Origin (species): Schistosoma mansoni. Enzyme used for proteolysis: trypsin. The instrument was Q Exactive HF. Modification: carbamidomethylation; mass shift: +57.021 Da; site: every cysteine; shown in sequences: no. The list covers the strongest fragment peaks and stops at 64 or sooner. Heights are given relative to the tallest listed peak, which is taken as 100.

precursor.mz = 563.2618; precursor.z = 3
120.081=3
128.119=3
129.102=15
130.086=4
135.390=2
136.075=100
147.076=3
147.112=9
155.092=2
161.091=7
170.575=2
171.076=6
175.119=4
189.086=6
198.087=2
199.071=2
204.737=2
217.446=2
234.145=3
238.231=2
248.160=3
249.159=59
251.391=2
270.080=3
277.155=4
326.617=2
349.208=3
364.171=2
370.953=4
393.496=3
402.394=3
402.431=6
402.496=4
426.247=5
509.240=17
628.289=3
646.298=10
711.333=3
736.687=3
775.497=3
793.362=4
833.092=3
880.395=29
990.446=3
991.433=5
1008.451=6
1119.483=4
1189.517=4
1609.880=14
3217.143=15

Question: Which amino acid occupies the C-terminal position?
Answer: K, lysine.

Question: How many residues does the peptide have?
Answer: It has 14 residues.

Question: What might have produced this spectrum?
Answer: YITSSQQSFHCTTK (99%)

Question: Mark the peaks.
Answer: [(147.112, "y1"), (248.160, "y2"), (349.208, "y3"), (509.240, "y4"), (646.298, "y5"), (793.362, "y6"), (880.395, "y7"), (1008.451, "y8"), (277.155, "b2"), (129.102, "y1-H2O"), (130.086, "y1-NH3"), (628.289, "y5-H2O"), (990.446, "y8-H2O"), (991.433, "y8-NH3"), (1119.483, "y9-NH3"), (249.159, "a2"), (161.091, "int(TS-CO)"), (171.076, "int(TS-H2O)"), (189.086, "int(TS)"), (120.081, "imm. F"), (136.075, "imm. Y")]